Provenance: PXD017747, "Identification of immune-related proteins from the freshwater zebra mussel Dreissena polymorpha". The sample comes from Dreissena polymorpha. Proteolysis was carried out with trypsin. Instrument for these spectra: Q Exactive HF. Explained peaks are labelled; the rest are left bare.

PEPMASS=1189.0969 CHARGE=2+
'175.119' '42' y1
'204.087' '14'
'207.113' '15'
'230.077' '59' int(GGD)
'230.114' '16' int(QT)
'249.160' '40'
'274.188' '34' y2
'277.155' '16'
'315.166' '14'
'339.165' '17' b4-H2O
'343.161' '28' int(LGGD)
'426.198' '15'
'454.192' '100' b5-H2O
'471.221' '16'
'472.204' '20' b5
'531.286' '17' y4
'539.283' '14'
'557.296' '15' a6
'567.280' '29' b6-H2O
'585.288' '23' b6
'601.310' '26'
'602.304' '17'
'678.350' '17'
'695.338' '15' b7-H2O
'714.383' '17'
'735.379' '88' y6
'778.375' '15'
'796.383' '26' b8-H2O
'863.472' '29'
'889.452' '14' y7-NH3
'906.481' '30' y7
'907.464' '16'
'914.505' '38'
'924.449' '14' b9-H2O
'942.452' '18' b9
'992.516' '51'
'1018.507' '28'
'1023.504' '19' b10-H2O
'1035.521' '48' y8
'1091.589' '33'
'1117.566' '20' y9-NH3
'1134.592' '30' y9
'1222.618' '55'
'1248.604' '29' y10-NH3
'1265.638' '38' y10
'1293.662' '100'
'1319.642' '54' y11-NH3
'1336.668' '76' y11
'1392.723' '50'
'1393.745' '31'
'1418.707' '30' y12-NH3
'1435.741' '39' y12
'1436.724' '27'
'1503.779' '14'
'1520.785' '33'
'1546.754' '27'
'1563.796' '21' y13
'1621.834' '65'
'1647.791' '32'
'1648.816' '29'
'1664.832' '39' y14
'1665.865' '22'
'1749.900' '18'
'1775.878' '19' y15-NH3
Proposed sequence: ELGGDLQTQVAMVEK[Carbamyl]GFQEVR (0.90)
Modified residues: carbamylation on K15; Formula: C101H165N29O35S; Calculated mass: 2376.1744 Da; Precursor mass error: +2.1 ppm; Backbone bonds with an ion: 14 of 20; Species: Dreissena polymorpha; Neutral mass: 2376.179 Da